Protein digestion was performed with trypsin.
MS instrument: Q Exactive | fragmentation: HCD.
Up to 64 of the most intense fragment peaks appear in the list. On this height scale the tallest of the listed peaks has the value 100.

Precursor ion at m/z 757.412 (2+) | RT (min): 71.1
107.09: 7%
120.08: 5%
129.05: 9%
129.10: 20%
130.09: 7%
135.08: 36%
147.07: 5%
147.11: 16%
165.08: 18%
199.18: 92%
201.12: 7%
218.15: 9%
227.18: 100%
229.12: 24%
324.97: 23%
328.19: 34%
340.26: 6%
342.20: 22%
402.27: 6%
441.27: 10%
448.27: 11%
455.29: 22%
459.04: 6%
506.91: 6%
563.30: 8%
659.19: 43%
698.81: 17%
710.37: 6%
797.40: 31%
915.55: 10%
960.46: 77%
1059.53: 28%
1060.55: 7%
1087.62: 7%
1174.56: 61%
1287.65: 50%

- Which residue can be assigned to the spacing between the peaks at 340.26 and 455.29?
  The gap amounts to 115.03; the matching residue is aspartate (D) at residue mass 115.03.

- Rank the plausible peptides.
  #1 LLIDVYSFDSTLK - 99%

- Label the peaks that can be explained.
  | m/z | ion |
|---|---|
| 120.08 | F immonium |
| 129.10 | y(1)-H2O |
| 130.09 | y(1)-NH3 |
| 147.11 | y(1) |
| 199.18 | a(2) |
| 201.12 | int(ID-CO) |
| 227.18 | b(2) |
| 229.12 | int(ID) |
| 328.19 | int(IDV) |
| 340.26 | b(3) |
| 342.20 | int(LID) |
| 441.27 | int(LIDV) |
| 448.27 | y(4) |
| 455.29 | b(4) |
| 563.30 | y(5) |
| 710.37 | y(6) |
| 797.40 | y(7) |
| 960.46 | y(8) |
| 1059.53 | y(9) |
| 1174.56 | y(10) |
| 1287.65 | y(11) |

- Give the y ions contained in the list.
  y1, y4, y5, y6, y7, y8, y9, y10 and y11.